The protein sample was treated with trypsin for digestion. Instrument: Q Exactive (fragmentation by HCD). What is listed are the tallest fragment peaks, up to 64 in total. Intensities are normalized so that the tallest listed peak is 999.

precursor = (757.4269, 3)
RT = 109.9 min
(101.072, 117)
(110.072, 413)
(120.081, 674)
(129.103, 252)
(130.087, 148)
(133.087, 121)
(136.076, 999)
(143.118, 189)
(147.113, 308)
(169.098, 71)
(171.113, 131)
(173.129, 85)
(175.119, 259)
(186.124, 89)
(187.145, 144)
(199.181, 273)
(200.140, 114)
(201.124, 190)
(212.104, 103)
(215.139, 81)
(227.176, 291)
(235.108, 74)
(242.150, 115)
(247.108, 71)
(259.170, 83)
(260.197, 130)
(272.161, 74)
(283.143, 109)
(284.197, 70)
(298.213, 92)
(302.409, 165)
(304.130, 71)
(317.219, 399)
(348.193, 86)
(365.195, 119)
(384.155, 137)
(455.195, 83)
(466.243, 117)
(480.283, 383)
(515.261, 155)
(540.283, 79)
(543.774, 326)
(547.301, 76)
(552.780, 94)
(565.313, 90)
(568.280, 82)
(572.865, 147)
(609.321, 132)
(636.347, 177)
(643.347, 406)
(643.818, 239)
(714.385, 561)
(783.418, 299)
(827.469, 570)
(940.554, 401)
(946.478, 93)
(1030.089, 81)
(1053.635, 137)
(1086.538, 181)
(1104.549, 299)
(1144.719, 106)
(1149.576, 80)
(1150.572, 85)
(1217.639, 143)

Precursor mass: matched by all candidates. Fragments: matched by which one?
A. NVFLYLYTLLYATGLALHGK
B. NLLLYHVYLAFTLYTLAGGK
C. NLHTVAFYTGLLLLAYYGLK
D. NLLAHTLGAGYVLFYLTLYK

Best fit: C
Matched b and y ion counts: 1 for A, 3 for B, 19 for C and 1 for D.

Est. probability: 99%
Fragment assignments: 110.072 -> imm(H), 120.081 -> imm(F), 129.103 -> y1-H2O, 130.087 -> y1-NH3, 136.076 -> imm(Y), 143.118 -> internal VA-CO, 147.113 -> y1, 171.113 -> internal VA, 173.129 -> internal TV-CO, 199.181 -> internal LL-CO, 200.140 -> a2, 201.124 -> internal TV, 227.176 -> internal LL, 235.108 -> internal AY, 260.197 -> y2, 272.161 -> internal TVA, 284.197 -> internal GLL, 298.213 -> internal LLA, 317.219 -> y3, 348.193 -> internal LAY, 365.195 -> b3, 384.155 -> internal YYG, 455.195 -> internal AYYG, 466.243 -> b4, 480.283 -> y4, 515.261 -> b9-H2O++, 543.774 -> b10-H2O++, 547.301 -> b5-H2O, 552.780 -> b10++, 565.313 -> b5, 609.321 -> b11++, 636.347 -> b6, 643.347 -> y5, 714.385 -> y6, 783.418 -> b7, 827.469 -> y7, 940.554 -> y8, 946.478 -> b8, 1053.635 -> y9, 1086.538 -> b10-H2O, 1104.549 -> b10, 1217.639 -> b11